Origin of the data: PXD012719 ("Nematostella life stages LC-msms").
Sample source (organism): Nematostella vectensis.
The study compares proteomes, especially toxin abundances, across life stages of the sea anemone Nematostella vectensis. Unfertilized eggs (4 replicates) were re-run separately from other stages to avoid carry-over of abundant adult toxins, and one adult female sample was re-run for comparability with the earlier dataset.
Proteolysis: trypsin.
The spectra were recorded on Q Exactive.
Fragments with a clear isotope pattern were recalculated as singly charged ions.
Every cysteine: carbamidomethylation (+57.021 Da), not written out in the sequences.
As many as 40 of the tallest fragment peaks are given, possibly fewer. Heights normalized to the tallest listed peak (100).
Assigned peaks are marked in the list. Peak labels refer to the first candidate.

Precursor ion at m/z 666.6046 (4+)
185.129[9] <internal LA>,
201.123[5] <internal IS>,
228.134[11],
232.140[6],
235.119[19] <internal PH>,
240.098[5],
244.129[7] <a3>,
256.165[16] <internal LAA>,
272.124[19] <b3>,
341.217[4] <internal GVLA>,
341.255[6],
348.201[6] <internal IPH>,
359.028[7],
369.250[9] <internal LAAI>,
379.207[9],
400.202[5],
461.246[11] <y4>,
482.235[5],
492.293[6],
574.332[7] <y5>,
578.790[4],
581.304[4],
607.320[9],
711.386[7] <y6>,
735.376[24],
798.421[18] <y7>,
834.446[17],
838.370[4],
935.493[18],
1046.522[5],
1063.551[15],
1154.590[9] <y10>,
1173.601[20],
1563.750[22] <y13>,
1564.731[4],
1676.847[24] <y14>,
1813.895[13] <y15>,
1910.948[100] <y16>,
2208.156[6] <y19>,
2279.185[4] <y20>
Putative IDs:
- DGVLAAIIPHIFFDDQISHISQAR: 0.99
Theoretical neutral mass: 2662.3867 Da | Error: +1.0 ppm | Cleavages seen: 12 of 23 | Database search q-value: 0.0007 | Precursor neutral mass: 2662.389 Da | Stretches of unproven order: D1-V3, A6-I8, F12-D14, D15-I17, S21-R24